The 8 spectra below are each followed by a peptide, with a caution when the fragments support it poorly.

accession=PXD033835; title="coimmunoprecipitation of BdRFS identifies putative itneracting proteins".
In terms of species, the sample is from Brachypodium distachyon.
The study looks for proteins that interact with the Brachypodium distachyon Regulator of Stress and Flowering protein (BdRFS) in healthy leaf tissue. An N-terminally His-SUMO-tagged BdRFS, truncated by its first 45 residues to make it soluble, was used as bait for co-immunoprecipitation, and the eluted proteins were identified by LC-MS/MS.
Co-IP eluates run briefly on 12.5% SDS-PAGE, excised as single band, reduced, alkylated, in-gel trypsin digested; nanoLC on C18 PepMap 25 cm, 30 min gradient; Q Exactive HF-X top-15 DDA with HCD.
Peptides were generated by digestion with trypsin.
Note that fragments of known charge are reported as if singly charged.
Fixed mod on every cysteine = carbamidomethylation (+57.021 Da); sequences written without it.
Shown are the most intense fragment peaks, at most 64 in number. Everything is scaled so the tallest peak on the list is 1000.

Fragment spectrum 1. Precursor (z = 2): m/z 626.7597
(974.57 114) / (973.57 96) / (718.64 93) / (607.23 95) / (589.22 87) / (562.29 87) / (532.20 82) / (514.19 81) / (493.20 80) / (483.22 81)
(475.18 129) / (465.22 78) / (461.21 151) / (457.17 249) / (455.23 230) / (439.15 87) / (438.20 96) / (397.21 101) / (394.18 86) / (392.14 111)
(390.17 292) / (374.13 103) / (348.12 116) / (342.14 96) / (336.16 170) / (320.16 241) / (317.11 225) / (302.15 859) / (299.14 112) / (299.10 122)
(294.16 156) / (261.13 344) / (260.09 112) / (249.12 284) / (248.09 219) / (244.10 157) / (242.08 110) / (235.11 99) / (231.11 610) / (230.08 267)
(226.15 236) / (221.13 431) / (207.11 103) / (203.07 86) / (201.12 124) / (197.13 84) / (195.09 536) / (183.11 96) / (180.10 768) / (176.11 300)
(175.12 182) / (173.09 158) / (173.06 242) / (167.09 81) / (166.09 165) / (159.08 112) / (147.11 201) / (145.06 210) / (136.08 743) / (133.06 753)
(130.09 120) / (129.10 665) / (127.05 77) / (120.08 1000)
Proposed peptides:
1. FTAYYGGTGSDGG (almost certain, 99%)
Molecular formula: C55H73N13O21
Calculated mass: 1251.5044 Da
Mass error: +0.4 ppm
Intensity explained: 56%
Termini: one end was not made by the enzyme
Order not fixed by the main ion series: F1-T2, G6-T8, G9-S10
Peak labels: 120.08: immonium F, 302.15: b_3-H2O, 133.06: y_2, 136.08: immonium Y, 231.11: b_2-H2O, 221.13: a_2, 249.12: b_2, 230.08: y_3-H2O, 173.06: int(DG), 320.16: b_3, 455.23: a_4, 317.11: y_4-H2O, 248.09: y_3, 145.06: int(GS), 336.16: int(TAY), 173.09: int(TA), 475.18: y_6-H2O, 260.09: int(GSD), 159.08: int(GT), 392.14: y_5, 242.08: int(GSD-H2O), 374.13: y_5-H2O, 207.11: int(AY-CO), 235.11: int(AY), 607.23: y_8, 589.22: y_8-H2O, 203.07: int(SD), 532.20: y_7-H2O, 483.22: b_4, 127.05: int(GS-H2O)

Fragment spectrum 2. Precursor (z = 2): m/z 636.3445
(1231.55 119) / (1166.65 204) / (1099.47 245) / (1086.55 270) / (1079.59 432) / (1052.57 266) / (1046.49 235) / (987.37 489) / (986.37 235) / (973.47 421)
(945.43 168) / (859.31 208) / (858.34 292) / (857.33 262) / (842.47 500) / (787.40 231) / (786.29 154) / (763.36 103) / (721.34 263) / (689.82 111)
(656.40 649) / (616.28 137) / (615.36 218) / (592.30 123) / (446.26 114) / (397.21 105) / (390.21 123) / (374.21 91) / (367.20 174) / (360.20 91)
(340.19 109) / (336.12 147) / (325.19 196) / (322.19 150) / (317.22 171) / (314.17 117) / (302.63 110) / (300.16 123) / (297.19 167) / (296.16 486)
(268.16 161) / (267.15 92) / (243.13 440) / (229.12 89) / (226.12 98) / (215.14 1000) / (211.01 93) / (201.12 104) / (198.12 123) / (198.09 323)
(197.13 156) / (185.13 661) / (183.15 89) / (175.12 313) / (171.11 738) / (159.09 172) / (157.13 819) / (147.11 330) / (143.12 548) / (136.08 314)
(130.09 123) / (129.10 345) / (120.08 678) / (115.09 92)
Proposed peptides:
1. AILDAGDALAGQR at M+1 (almost certain, 99%)
Molecular formula: C53H91N17O19
Calculated mass: 1269.6677 Da
Intensity explained: 18%
Order not fixed by the main ion series: A1-I2, D4-A5, G6-D7, A8-A10, G11-Q12
Peak labels: 157.13: a_2, 185.13: b_2, 973.47: y_10, 175.12: y_1, 1086.55: y_11, 787.40: y_8, 615.36: y_6, 360.20: y_3

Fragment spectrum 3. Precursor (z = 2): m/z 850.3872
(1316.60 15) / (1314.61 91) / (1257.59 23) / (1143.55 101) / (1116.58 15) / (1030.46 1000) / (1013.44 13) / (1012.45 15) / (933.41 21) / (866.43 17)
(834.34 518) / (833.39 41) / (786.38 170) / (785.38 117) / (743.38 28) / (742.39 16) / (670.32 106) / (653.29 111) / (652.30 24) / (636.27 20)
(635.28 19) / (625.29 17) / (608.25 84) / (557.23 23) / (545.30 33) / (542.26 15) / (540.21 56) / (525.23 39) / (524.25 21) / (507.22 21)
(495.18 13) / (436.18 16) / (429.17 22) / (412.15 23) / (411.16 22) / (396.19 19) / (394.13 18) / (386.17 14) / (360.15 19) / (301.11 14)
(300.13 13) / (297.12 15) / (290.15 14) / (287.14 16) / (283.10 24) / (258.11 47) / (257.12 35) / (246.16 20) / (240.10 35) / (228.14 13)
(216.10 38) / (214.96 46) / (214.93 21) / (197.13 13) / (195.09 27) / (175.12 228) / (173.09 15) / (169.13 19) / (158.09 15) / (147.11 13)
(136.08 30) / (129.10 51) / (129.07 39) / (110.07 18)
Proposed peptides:
1. GAQ(+0.98)QGNLPVPEGCTDR (more likely than not, 80%)
2. GAQQ(+0.98)GNLPVPEGCTDR (less likely, 20%)
Peak labels, taking the likeliest candidate: 1030.46: y_9, 834.34: y_7, 175.12: y_1, 653.29: b_7-NH3, 670.32: b_7, 1143.55: y_10, 1314.61: y_12, 608.25: y_5, 540.21: b_6-NH3, 258.11: b_3, 129.07: b_2, 240.10: b_3-H2O, 652.30: b_7-H2O, 1257.59: y_11, 557.23: b_6, 429.17: int(Q(+0.98)QGN), 507.22: y_9-NH3^2, 933.41: y_8, 169.13: int(PV-CO), 866.43: b_9, 158.09: y_1-NH3, 1012.45: y_9-H2O, 386.17: b_4, 290.15: y_2, 197.13: int(PV), 300.13: int(QGN), 228.14: int(NL), 1013.44: y_9-NH3

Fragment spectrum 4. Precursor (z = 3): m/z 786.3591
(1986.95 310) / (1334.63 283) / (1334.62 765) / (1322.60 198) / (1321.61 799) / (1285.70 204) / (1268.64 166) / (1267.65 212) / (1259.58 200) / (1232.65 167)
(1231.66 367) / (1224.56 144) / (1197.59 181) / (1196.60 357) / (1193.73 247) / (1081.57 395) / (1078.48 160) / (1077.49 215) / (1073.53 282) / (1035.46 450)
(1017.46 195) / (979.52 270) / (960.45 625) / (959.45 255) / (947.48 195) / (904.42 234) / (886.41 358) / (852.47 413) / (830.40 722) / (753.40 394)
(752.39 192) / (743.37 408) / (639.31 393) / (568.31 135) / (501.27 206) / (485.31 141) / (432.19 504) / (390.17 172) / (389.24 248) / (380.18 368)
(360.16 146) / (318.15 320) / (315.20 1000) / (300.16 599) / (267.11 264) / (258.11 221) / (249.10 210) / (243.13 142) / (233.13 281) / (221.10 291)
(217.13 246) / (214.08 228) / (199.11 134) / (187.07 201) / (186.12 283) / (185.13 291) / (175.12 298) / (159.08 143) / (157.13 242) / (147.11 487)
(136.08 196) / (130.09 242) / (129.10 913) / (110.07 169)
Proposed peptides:
1. KVQTECASMPFDDQCAVLEK at M+1 (highly likely, 90%)
Molecular formula: C98H158N26O35S3
Calculated mass: 2355.0545 Da
Intensity explained: 26%
Order not fixed by the main ion series: K1-S8, D12-V17, L18-E19
Peak labels: 129.10: y_1-H2O, 1321.61: y_11, 830.40: y_7-NH3, 147.11: y_1, 1035.46: b_9, 886.41: b_8-H2O, 389.24: y_3, 130.09: y_1-NH3, 904.42: b_8, 1077.49: y_9, 1017.46: b_9-H2O, 360.16: int(PFD), 1224.56: y_10, 568.31: b_5-H2O

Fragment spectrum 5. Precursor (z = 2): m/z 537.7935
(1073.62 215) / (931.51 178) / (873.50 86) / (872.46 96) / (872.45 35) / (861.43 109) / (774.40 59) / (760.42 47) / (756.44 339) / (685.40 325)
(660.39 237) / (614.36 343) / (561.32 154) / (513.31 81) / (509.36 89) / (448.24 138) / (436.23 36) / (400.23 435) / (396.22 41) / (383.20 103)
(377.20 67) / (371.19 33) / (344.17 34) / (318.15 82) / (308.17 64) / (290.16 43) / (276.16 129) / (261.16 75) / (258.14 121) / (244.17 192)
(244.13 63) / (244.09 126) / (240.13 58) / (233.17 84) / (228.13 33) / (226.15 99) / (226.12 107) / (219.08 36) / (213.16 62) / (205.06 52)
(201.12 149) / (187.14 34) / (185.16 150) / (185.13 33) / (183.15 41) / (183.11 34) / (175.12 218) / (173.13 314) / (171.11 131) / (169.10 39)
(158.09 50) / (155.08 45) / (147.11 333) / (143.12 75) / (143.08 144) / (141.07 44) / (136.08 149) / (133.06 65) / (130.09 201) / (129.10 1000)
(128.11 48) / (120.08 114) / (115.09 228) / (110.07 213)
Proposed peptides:
1. LGM(+15.99)AATIPGAR at M+1 (almost certain, 99%)
Molecular formula: C45H80N14O14S
Calculated mass: 1072.5699 Da
Intensity explained: 28%
Order not fixed by the main ion series: L1-G2, P8-A10
Peak labels: 400.23: y_4, 614.36: y_6, 756.44: y_8, 685.40: y_7, 175.12: y_1, 171.11: b_2, 226.12: int(PGA), 383.20: y_4-NH3, 318.15: b_3, 513.31: y_5, 143.12: a_2, 244.13: int(AAT), 158.09: y_1-NH3, 396.22: b_5-CH4SO

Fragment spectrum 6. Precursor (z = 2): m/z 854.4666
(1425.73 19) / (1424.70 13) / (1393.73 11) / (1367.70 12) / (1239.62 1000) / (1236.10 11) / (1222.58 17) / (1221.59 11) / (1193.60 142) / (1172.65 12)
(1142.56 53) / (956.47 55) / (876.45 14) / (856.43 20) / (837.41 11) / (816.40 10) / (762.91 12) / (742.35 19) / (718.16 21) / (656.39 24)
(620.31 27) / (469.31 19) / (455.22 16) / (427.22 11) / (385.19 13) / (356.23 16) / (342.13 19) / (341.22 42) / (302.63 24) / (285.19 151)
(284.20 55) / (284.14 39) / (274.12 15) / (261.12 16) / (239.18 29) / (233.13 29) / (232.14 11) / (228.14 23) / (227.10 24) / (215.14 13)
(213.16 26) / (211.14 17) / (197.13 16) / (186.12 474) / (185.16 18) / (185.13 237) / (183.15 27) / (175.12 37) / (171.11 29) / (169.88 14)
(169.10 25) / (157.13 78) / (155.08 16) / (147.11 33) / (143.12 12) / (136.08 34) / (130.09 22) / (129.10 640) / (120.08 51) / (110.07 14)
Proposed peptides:
1. LAVGKPWTLTFS(+27.99)FGR (about even, 50%)
2. LAVGKPWTLT(+27.99)FSFGR (less likely, 35%)
3. another sequence or form (less likely, 15%)
Peak labels, taking the likeliest candidate: 1239.62: y_10, 186.12: int(GK), 185.13: b_2, 285.19: int(VGK), 157.13: a_2, 284.20: b_3, 1142.56: y_9, 120.08: immonium F, 341.22: b_4, 284.14: int(PW), 175.12: y_1, 171.11: int(AV), 620.31: y_10^2, 228.14: int(AVG), 469.31: b_5, 742.35: y_6, 1222.58: y_10-NH3, 356.23: int(AVGK), 197.13: int(TL-H2O), 215.14: int(TL), 385.19: int(PWT), 143.12: int(AV-CO), 1367.70: y_11, 232.14: y_2

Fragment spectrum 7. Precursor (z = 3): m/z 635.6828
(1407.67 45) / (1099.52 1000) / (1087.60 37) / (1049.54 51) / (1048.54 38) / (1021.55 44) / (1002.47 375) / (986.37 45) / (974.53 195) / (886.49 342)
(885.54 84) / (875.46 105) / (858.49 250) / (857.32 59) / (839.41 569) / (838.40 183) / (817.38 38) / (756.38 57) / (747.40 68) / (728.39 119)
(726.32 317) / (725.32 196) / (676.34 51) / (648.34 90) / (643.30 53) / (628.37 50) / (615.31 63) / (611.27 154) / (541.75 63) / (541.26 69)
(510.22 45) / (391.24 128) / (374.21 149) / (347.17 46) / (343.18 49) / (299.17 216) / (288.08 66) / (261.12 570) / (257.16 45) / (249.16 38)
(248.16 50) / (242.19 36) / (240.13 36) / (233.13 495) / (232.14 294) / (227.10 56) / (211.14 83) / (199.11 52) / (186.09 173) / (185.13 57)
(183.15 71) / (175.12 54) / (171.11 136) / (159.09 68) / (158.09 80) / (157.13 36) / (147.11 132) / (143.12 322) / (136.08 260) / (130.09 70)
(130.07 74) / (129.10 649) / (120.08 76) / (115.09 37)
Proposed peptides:
1. KSGGLGDLKYPLVS(+27.99)DVTK (less likely, 35%)
2. another sequence or form (more likely than not, 65%)
Peak labels: 129.10: y_1-H2O, 886.49: y_8, 136.08: immonium Y, 147.11: y_1, 728.39: b_8, 130.09: y_1-NH3, 615.31: b_7, 199.11: b_2-NH3, 1049.54: y_9, 676.34: y_6, 248.16: y_2

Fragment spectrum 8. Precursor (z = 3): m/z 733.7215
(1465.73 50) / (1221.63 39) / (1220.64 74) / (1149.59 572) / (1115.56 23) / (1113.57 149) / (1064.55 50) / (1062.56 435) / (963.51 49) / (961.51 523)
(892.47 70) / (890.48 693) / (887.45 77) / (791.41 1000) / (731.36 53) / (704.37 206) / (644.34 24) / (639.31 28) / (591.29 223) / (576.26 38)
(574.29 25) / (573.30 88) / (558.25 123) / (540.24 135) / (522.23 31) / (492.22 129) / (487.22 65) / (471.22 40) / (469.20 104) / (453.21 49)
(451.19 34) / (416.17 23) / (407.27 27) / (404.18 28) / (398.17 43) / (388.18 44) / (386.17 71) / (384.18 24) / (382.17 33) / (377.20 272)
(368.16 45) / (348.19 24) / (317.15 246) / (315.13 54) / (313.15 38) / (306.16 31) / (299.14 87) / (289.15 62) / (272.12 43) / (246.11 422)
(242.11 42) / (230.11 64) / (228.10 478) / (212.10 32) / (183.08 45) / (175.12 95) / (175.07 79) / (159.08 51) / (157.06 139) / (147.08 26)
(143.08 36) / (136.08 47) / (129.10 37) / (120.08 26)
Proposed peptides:
1. YNQGSEIPPLVIGVSAPQGSGK at M+1 (about even, 55%)
2. another sequence or form (about even, 45%)
Peak labels: 573.30: y_6, 887.45: y_10, 230.11: y_5-NH3^2, 731.36: y_8, 136.08: immonium Y, 129.10: y_1-H2O, 348.19: y_4, 644.34: y_7